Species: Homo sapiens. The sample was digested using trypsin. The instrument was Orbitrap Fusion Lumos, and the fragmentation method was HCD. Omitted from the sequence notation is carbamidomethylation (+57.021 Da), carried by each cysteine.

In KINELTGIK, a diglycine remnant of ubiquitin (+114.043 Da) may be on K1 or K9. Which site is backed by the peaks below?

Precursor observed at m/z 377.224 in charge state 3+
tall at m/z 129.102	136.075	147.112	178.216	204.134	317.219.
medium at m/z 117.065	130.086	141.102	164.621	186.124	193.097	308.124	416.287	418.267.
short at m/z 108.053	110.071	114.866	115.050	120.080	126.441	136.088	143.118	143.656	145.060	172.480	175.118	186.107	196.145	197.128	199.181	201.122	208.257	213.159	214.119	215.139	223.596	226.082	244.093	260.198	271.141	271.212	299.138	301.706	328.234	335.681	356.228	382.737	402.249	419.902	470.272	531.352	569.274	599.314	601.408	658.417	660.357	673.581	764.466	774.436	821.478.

So it is K1: K[GG]INELTGIK. y1 at 147.112, y3 at 317.219 and y4 at 418.267 can be matched with the modification on K1, but not with it on K9.

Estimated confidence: 99%
Annotated peaks: 129.10 is y1-H2O, 130.09 is y1-NH3, 147.11 is y1, 201.12 is y4-NH3++, 260.20 is y2, 317.22 is y3, 328.23 is a2, 356.23 is b2, 418.27 is y4, 470.27 is b3, 531.35 is y5, 599.31 is b4, 774.44 is y7